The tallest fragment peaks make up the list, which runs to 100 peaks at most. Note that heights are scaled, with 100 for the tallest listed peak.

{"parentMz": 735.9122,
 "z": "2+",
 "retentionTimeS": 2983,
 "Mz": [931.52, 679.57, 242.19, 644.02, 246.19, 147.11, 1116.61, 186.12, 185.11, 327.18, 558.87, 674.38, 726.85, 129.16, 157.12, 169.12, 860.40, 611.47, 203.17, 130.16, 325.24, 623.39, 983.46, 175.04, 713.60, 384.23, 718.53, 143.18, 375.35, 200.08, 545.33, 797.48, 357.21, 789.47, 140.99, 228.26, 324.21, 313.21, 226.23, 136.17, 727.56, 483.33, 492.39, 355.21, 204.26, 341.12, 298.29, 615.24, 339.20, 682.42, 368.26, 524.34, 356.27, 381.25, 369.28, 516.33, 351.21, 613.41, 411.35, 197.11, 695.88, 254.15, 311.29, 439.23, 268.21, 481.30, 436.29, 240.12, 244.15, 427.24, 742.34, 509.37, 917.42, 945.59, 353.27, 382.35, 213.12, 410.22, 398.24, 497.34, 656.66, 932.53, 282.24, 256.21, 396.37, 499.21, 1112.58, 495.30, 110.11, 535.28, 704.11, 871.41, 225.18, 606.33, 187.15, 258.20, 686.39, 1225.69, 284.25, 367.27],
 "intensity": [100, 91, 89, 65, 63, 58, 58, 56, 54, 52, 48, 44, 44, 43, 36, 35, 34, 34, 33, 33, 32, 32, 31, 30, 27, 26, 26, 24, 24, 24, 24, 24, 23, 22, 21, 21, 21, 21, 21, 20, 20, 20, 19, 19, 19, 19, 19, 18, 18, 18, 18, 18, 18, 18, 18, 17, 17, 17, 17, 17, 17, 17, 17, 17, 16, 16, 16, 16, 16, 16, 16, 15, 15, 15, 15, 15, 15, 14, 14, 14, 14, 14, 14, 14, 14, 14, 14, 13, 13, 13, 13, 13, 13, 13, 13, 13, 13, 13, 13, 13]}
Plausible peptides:
- IAGIK(cam)AADEGLEVK (prob. 0.90)
Chemical formula: C64H111N17O22
Calculated mass: 1469.8090 Da
Backbone bonds with an ion: 13 of 13
Stretches of unproven order: none
Fragment annotation:
931.52  y9
679.57  y13++
242.19  b3
644.02  y12++
246.19  y2
147.11  y1
1116.61  y10
185.11  b2
558.87  y10++
674.38  y6
726.85  precursor-H2O++
129.16  y1-H2O
157.12  a2
860.40  y8
611.47  b6
983.46  b10
375.35  y3
545.33  y5
797.48  b8
357.21  y3-H2O
789.47  y7
355.21  b4
682.42  b7
932.53  y9 isotope
1225.69  b12

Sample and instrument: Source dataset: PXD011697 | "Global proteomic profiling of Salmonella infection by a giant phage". Organism(s): Salmonella phage SPN3US. Experimental condition: material: cells; medium: M9CA medium with glucose. Peptides were generated by digestion with trypsin. The peptides were measured on Orbitrap Fusion Lumos. Fragment m/z values are accurate only to about 0.5.